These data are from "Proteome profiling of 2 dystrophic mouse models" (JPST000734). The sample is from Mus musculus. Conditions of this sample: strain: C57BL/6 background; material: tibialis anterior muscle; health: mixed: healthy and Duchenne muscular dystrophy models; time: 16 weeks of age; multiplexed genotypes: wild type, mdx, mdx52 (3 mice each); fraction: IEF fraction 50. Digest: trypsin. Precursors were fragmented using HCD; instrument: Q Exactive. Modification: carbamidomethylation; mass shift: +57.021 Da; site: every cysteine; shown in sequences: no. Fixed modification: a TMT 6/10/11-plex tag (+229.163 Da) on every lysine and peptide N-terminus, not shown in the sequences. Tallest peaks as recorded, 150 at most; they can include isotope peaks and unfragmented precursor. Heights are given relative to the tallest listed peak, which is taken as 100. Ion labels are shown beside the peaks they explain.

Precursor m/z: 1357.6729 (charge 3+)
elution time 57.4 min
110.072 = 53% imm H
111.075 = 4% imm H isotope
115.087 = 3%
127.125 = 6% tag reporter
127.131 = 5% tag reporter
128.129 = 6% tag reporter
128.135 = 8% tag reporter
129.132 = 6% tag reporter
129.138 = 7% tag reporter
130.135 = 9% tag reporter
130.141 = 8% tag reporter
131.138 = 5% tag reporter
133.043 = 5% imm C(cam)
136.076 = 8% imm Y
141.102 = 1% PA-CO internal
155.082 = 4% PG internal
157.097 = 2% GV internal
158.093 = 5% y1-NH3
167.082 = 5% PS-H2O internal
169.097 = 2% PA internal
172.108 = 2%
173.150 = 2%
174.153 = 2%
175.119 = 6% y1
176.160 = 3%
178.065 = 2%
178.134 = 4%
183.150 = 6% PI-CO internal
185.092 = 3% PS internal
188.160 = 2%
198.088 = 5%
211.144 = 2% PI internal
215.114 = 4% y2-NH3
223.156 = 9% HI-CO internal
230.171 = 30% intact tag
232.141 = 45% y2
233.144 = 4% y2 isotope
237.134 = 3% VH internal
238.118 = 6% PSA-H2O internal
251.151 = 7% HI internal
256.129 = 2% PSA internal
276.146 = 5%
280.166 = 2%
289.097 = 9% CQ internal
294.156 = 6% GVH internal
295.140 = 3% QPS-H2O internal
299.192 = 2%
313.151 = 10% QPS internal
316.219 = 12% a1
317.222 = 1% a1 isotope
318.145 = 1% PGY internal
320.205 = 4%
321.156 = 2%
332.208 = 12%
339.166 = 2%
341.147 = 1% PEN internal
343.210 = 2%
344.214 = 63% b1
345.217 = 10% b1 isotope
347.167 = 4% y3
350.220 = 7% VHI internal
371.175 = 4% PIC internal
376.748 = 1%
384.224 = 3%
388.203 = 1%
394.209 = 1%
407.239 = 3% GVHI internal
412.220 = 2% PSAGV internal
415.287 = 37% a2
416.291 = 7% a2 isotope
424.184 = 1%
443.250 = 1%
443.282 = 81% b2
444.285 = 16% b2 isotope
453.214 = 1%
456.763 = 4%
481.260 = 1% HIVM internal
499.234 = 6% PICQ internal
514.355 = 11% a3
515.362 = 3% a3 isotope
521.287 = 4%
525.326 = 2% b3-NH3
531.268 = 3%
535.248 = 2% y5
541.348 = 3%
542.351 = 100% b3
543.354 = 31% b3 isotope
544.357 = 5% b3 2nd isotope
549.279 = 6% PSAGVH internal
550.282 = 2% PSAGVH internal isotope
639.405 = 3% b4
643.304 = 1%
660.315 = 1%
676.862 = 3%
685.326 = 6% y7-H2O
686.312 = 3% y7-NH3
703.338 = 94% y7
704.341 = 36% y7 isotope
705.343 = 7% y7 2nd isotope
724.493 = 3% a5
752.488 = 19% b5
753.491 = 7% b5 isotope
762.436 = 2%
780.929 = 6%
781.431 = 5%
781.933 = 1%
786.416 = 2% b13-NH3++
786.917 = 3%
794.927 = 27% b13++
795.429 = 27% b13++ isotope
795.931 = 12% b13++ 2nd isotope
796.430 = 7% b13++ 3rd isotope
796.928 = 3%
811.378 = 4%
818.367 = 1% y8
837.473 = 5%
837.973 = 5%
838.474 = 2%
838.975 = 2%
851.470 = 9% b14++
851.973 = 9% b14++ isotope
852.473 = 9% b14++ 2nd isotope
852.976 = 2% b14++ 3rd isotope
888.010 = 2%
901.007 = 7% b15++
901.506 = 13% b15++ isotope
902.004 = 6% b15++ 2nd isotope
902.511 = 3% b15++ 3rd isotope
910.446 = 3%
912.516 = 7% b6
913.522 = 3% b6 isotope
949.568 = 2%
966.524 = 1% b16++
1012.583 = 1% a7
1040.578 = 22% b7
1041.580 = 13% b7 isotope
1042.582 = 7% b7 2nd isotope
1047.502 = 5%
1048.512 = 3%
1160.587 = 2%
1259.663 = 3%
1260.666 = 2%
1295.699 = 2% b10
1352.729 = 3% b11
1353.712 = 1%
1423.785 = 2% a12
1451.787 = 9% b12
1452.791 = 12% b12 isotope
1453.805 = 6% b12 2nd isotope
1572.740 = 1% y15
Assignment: NVVPICQPSAGVHIVMPGYYSPENMGLLDPATSDGR (near certain, 99%)
PTMs: only the fixed ones; Precursor mass error: +1.6 ppm; Backbone bonds with an ion: 21 of 35; Protein: Glycerol-3-phosphate dehydrogenase, mitochondrial (Gpd2, Q64521); Neutral mass: 4069.997 Da